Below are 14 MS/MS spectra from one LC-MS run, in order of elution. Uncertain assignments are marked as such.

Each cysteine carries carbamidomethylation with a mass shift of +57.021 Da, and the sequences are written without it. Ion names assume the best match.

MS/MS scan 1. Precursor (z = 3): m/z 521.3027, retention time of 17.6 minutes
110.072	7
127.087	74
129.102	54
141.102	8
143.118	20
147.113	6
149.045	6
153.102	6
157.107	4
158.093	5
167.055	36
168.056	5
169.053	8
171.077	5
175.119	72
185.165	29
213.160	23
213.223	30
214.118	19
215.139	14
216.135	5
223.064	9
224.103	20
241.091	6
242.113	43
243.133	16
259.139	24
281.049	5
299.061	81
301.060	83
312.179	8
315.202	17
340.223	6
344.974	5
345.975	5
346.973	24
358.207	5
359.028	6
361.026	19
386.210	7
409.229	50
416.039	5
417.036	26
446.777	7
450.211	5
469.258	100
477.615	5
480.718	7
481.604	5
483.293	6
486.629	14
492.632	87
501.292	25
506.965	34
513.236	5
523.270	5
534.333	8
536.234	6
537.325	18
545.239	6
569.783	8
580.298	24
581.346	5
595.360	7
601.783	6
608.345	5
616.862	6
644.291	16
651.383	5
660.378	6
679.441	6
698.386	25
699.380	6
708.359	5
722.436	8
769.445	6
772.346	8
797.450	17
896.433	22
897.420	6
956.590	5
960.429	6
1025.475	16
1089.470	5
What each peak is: no ion series assigned
Best candidate: no confident match

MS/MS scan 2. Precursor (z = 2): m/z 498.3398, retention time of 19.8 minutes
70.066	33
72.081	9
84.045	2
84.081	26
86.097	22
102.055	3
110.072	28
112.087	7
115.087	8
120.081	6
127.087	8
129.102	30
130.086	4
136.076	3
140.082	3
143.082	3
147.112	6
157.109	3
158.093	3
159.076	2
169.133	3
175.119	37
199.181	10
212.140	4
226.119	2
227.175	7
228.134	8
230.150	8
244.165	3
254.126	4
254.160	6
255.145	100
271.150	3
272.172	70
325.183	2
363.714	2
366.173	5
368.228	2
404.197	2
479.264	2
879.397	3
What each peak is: no ion series assigned
Best candidate: no peptide assigned

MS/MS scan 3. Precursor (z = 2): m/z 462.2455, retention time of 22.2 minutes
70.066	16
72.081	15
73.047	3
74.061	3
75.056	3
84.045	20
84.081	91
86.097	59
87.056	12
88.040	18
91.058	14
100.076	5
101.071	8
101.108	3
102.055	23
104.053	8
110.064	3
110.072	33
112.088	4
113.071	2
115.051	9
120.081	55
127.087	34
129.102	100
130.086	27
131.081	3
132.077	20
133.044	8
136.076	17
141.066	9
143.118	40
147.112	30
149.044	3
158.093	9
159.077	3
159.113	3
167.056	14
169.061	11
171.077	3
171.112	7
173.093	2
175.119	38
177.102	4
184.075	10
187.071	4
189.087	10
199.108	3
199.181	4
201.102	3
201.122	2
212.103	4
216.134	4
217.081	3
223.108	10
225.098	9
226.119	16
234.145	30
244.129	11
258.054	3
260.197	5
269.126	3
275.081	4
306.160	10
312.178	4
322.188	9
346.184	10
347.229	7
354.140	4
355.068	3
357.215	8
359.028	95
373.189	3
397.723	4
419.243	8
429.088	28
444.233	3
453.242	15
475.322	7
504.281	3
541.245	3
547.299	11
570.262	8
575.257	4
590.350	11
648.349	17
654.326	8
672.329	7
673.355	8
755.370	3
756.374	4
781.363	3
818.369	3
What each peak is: no ion series assigned
Best candidate: no peptide assigned

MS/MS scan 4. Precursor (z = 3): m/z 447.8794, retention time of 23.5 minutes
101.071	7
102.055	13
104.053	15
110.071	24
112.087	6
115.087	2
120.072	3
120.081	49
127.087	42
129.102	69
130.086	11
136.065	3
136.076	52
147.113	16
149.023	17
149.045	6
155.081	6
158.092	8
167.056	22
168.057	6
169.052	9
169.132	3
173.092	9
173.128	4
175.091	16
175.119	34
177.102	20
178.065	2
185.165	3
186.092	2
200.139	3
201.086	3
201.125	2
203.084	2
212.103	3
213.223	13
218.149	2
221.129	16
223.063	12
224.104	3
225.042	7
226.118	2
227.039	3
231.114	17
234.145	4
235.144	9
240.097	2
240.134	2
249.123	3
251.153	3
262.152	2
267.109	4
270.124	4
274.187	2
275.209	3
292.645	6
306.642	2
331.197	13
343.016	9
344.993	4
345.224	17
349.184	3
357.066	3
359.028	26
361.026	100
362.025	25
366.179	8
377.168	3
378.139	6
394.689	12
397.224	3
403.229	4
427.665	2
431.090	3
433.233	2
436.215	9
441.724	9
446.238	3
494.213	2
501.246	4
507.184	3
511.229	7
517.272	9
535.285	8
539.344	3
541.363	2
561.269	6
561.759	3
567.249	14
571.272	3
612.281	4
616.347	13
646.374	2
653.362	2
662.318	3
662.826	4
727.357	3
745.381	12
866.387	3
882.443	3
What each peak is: 175.119 y1; 345.224 y3; 517.272 y5; 616.347 y6; 745.381 y7; 882.443 y8; 441.724 y8++; 203.084 b2; 158.092 y1-NH3; 561.269 y10-H2O++; 561.759 y10-NH3++; 175.091 a2; 101.071 immonium Q; 102.055 immonium E; 104.053 immonium M; 110.071 immonium H; 112.087 immonium R-NH3
Best candidate: AMQEHEVGDGIR
Estimated confidence: fairly high
Intensity explained: 20%
Backbone bonds with an ion: 7 of 11

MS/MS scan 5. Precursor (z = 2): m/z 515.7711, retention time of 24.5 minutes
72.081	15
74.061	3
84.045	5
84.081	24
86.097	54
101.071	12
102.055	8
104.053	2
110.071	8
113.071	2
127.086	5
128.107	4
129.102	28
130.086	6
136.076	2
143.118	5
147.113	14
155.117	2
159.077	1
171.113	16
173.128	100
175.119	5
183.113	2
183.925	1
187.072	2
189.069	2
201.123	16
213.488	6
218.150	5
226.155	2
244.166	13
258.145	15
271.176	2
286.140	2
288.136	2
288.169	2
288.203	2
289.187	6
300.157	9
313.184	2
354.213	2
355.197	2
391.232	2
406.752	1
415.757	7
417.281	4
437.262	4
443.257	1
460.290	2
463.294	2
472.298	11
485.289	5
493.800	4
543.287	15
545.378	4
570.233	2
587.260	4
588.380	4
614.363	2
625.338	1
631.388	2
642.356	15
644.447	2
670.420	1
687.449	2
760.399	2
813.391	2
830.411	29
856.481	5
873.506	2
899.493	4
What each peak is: no ion series assigned
Best candidate: none found

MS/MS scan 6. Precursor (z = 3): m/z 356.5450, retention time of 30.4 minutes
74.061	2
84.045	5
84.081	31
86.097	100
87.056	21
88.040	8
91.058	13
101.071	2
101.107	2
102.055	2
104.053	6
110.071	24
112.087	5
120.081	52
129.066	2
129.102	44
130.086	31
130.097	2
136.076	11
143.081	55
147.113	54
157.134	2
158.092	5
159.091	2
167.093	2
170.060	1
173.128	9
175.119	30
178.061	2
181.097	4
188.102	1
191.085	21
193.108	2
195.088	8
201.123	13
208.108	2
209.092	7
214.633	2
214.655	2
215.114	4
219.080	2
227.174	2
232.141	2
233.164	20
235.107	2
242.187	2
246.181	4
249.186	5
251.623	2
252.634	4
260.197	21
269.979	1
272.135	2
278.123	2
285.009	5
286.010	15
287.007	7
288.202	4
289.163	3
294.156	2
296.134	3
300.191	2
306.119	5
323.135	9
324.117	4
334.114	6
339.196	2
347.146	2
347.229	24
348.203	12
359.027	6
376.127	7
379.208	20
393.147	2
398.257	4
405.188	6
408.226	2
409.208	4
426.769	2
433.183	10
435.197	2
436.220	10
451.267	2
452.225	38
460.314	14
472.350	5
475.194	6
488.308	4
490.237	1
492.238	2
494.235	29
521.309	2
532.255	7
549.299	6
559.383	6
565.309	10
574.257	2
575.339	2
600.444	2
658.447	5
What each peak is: 147.113 y1; 74.061 y1++; 260.197 y2; 347.229 y3; 460.314 y4; 559.383 y5; 658.447 y6; 398.257 y7++; 426.769 y8++; 129.102 y1-H2O; 130.086 y1-NH3; 242.187 y2-H2O; 393.147 b4-NH3; 87.056 a1; 188.102 a2; 278.123 internal TGH-H2O; 294.156 internal GHV; 296.134 internal TGH; 300.191 internal VIS; 84.081 immonium K-NH3; 86.097 immonium L/I; 101.107 immonium K; 110.071 immonium H
Best candidate: NTGHVVISIK
Estimated confidence: high
Intensity explained: 41%
Backbone bonds with an ion: 8 of 9

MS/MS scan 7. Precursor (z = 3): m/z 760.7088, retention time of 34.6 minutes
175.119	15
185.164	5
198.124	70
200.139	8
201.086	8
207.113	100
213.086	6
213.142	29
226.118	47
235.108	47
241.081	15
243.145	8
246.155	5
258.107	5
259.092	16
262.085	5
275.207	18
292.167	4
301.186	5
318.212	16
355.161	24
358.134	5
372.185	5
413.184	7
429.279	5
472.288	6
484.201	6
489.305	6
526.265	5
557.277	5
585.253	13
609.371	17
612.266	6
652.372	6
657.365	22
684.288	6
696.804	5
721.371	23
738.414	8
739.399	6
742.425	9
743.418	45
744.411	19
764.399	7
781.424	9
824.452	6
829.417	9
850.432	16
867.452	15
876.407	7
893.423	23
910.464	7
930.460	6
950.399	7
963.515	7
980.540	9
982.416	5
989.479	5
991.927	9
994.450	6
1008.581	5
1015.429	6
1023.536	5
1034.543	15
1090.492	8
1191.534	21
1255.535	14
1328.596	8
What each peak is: no ion series assigned
Best candidate: no confident match

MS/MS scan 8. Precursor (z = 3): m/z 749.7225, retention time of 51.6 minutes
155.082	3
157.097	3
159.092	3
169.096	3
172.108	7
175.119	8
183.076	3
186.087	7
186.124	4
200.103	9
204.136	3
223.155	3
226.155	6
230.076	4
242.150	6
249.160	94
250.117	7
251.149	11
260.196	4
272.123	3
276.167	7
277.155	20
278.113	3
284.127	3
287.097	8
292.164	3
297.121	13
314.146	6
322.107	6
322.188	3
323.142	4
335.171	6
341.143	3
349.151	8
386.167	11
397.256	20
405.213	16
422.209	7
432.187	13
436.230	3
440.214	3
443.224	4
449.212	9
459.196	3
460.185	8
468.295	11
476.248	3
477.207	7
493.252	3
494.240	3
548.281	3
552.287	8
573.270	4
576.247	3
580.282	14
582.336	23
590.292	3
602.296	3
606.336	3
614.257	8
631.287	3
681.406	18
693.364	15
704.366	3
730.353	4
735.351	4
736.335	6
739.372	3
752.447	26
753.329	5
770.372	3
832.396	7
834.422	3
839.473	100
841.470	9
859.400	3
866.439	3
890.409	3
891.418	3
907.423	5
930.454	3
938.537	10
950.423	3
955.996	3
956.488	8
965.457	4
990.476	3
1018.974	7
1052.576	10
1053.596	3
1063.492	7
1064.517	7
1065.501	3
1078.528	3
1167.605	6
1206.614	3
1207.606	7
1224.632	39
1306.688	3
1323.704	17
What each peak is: no ion series assigned
Best candidate: not identified

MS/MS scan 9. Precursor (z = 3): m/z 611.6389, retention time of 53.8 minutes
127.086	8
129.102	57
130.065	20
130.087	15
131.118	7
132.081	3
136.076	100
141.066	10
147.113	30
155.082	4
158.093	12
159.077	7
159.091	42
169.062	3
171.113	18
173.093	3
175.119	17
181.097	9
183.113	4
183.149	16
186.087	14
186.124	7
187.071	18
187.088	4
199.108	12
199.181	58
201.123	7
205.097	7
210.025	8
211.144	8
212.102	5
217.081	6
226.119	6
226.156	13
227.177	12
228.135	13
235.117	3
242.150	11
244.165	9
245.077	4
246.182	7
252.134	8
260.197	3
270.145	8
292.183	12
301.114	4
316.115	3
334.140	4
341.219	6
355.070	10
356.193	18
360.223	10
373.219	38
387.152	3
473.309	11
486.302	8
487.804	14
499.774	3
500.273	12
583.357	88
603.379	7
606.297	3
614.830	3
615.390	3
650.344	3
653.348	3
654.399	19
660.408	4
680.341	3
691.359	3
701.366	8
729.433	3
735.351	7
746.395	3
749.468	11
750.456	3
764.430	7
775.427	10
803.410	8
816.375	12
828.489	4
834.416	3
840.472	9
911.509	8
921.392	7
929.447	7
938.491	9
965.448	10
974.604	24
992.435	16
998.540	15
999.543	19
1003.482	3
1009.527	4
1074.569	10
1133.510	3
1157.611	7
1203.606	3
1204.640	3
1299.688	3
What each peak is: no ion series assigned
Best candidate: unknown

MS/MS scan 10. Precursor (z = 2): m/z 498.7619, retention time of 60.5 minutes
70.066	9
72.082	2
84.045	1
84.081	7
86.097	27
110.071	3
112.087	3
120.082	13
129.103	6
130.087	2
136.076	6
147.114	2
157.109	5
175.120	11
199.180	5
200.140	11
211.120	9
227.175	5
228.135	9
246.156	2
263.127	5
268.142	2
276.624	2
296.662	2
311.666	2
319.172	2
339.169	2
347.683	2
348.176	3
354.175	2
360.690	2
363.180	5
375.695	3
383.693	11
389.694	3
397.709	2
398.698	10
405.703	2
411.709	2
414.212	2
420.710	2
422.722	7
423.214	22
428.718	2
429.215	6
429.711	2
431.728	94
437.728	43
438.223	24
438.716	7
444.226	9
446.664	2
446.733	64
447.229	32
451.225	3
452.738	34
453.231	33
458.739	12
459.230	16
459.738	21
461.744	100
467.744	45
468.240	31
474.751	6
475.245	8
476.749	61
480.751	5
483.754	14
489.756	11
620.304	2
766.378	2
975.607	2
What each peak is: no ion series assigned
Best candidate: unassigned

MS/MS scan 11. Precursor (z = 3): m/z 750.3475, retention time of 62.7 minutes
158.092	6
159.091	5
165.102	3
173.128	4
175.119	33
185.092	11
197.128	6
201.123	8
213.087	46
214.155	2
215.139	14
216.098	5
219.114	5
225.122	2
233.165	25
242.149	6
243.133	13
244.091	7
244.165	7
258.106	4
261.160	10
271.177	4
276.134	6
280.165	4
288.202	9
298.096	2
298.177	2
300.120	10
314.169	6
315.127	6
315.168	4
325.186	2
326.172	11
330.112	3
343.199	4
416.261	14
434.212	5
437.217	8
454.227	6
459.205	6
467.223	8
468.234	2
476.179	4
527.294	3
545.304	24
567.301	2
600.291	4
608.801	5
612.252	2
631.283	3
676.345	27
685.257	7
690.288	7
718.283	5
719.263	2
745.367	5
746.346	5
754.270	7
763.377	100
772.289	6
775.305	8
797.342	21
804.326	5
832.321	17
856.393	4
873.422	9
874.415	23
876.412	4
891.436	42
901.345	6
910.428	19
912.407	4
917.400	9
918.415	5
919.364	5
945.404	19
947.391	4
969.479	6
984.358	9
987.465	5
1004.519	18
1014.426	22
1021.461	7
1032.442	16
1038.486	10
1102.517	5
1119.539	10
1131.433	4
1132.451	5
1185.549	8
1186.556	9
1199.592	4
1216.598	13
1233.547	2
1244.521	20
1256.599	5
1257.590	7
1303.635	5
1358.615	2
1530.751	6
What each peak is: no ion series assigned
Best candidate: unassigned
Part of the spectrum fits: ELAFQISQDYER/2 at m/z 749.86, with 175.119 y1; 243.133 b2; 314.169 b3; 467.223 y3; 797.342 y6; 910.428 y7; 1038.486 y8; 1185.549 y9; 1256.599 y10

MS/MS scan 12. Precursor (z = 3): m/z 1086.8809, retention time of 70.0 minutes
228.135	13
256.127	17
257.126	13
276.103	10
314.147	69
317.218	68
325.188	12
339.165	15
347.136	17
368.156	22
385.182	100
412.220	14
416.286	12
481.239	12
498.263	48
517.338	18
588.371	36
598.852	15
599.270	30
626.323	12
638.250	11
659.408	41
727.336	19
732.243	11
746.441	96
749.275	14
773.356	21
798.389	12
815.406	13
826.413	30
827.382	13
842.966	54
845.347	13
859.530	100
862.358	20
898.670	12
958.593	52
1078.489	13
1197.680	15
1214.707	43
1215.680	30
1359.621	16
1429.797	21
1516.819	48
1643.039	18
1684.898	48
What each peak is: no ion series assigned
Best candidate: unidentified

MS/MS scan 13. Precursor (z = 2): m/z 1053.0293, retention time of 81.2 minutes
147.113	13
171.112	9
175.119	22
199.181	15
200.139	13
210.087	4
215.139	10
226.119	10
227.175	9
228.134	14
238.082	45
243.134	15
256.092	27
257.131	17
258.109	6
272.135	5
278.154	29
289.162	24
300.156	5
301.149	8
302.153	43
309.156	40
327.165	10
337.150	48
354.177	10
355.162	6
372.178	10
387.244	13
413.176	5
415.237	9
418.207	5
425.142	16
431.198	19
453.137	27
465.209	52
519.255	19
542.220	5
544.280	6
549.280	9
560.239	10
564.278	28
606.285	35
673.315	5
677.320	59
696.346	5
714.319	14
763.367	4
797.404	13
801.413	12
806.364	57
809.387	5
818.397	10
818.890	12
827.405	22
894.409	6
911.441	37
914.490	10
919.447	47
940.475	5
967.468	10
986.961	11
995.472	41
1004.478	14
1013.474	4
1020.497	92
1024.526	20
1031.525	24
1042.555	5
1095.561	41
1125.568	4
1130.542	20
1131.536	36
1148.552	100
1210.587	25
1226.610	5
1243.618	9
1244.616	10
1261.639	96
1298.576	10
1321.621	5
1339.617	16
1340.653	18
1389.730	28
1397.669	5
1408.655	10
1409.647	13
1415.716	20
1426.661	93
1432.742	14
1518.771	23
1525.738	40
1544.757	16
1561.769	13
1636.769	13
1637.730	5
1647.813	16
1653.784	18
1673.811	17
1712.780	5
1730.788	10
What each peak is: no ion series assigned
Best candidate: not identified

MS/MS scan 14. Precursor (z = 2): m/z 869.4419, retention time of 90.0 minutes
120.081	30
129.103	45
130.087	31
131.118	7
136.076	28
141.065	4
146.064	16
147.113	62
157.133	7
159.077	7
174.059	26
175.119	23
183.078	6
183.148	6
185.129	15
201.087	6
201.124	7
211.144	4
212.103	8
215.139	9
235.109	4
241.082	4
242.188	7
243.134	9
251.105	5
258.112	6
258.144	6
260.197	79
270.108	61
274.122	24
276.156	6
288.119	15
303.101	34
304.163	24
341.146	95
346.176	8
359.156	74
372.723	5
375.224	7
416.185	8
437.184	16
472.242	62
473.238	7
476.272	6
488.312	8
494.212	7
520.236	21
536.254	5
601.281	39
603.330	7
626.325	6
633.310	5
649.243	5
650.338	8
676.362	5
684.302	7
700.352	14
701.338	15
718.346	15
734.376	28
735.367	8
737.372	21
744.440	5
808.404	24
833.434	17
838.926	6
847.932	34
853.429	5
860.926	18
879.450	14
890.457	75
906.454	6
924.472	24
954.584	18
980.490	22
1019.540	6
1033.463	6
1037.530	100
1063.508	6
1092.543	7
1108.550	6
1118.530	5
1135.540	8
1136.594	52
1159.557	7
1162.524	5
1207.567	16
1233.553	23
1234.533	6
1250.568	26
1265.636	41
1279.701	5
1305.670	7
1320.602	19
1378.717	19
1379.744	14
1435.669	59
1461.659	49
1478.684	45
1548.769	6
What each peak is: no ion series assigned
Best candidate: unidentified
Part of the spectrum fits: LCYVALDFEQEMQTAASSSSLEK/3 at m/z 869.74, with 147.113 y1; 274.122 b2; 276.156 y2; 437.184 b3; 476.272 y4; 536.254 b4; 650.338 y6; 737.372 y7; 808.404 y8; 980.490 y10; 1108.550 y11

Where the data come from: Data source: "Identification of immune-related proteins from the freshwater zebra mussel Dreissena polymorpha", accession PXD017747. The sample was prepared from Dreissena polymorpha. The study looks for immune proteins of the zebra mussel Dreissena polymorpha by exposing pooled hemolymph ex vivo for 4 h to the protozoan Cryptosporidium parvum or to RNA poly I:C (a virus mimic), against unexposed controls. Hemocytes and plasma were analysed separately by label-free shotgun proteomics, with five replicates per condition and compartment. Enzyme: trypsin. Acquired on Q Exactive HF.